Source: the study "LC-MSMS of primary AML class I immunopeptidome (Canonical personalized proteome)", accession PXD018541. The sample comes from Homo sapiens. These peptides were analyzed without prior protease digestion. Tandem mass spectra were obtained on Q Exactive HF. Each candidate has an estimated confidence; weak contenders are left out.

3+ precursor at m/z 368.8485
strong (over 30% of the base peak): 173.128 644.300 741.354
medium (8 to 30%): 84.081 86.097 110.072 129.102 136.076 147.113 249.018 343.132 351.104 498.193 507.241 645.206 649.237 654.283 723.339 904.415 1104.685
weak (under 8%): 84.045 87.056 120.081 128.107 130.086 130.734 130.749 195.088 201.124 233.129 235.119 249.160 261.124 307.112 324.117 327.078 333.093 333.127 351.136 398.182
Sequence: SIYPHGSTDK (prob. 0.99)
Theoretical neutral mass: 1103.5247 Da | Bonds covered: 5 of 9 | Residues the ladder does not order: S1-I2, G6-D9
Peak assignments: 84.08 immonium K-NH3; 86.10 immonium L/I; 110.07 immonium H; 129.10 y1-H2O; 130.09 y1-NH3; 136.08 immonium Y; 147.11 y1; 173.13 a2; 195.09 HG internal; 201.12 b2; 233.13 YP-CO internal; 235.12 PH internal; 261.12 YP internal; 398.18 YPH internal; 507.24 y5; 644.30 y6; 723.34 y7-H2O; 741.35 y7; 904.42 y8